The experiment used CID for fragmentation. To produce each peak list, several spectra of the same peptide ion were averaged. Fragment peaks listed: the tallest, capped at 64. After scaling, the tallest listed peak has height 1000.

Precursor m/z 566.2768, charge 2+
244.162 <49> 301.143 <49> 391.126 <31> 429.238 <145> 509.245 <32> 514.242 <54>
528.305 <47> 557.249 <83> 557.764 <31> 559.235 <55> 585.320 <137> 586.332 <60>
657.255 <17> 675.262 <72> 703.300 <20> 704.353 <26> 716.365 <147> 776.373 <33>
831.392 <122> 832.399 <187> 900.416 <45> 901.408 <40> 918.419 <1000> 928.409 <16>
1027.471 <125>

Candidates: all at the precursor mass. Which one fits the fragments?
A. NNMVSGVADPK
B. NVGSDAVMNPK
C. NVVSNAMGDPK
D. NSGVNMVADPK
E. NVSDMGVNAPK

Choose E, NVSDMGVNAPK.

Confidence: 99%
Annotation:
* 244.162 = y2
* 301.143 = b3
* 391.126 = int SDMG
* 429.238 = y4
* 509.245 = y10 2+
* 528.305 = y5
* 585.320 = y6
* 586.332 = y6 isotope
* 703.300 = b7
* 716.365 = y7
* 831.392 = y8
* 900.416 = y9-H2O
* 901.408 = y9-H2O isotope
* 918.419 = y9